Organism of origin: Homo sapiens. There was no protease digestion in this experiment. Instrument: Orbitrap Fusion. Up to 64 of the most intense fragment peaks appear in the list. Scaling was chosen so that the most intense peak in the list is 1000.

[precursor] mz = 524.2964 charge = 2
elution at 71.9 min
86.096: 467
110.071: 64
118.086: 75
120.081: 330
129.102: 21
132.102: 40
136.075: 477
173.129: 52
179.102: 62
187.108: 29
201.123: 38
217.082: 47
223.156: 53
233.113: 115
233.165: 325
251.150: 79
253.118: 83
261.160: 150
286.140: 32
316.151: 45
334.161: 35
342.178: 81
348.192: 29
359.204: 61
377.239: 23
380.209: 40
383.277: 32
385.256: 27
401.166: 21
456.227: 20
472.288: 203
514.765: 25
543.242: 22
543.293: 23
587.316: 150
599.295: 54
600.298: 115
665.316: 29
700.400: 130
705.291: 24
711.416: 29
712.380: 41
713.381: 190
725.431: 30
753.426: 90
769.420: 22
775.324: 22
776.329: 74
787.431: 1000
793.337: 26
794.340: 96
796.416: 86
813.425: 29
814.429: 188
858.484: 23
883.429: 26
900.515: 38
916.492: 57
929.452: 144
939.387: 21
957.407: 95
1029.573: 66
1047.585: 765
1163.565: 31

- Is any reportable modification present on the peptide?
  No, none to report.

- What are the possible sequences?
  FISLDLPRS
Assignment confidence: near certain, 99%

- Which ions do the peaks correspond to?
  86.096 is imm. L/I, 120.081 is imm. F, 173.129 is internal IS-CO, 201.123 is internal IS, 233.165 is a2+, 261.160 is b2+, 316.151 is internal SLD, 342.178 is y3-NH3+, 348.192 is b3+, 359.204 is y3+, 472.288 is y4+, 587.316 is y5+, 700.400 is y6+, 769.420 is y7-H2O+, 787.431 is y7+, 900.515 is y8+, 1047.585 is precursor+
Probable second peptide in the scan: HLFSNITDV (2+), giving 118.086 is y1+, 233.113 is y2+, 251.150 is b2+, 334.161 is y3+, 599.295 is b5+, 712.380 is b6+, 813.425 is b7+